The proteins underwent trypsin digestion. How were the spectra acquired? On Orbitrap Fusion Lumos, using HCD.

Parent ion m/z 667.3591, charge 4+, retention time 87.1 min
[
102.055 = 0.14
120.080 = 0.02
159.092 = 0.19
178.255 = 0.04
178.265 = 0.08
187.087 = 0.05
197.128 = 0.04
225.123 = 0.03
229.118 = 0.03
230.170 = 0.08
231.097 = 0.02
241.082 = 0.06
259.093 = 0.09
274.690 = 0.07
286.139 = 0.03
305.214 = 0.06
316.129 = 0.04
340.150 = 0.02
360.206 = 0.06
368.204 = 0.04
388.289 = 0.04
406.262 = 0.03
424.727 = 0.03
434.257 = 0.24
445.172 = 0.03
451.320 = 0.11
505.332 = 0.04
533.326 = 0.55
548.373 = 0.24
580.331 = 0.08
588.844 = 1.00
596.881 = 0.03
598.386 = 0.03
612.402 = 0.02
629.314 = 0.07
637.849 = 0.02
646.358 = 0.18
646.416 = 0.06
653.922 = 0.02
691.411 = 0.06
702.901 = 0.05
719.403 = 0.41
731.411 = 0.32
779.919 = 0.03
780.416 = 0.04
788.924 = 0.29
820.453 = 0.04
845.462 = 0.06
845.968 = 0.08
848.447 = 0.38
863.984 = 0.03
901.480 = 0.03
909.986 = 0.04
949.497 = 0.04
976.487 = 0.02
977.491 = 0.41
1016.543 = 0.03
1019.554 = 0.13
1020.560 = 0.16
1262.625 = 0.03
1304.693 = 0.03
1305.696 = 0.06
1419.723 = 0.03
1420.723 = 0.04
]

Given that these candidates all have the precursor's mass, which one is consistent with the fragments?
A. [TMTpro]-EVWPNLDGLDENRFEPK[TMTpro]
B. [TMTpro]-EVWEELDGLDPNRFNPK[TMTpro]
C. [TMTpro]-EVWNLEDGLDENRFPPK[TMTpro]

B.

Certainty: almost certain
Peak assignments: 588.844 y7^2; 533.326 b2; 977.491 b5; 719.403 b3; 848.447 b4; 731.411 y10^2; 788.924 y11^2; 434.257 b1; 548.373 y2; 159.092 Imm-W; 646.358 y8^2; 102.055 Imm-E; 451.320 y1; 259.093 EE internal; 580.331 y7-17^2; 845.968 y12^2 iso1; 274.690 y2^2; 629.314 PNRFN internal; 241.082 EE-18 internal; 845.462 y12^2; 691.411 a3; 305.214 tag ion; 702.901 y9^2; 780.416 y11-17^2; 505.332 a2; 316.129 WE internal; 909.986 y13^2; 820.453 a4; 949.497 a5; 368.204 PNR internal; 445.172 WEE internal; 1262.625 b8; 286.139 LDG internal; 229.118 LD internal; 406.262 a1; 779.919 y11-18^2; 901.480 y13-17^2; 120.080 Imm-F; 231.097 EE-28 internal; 637.849 y8-17^2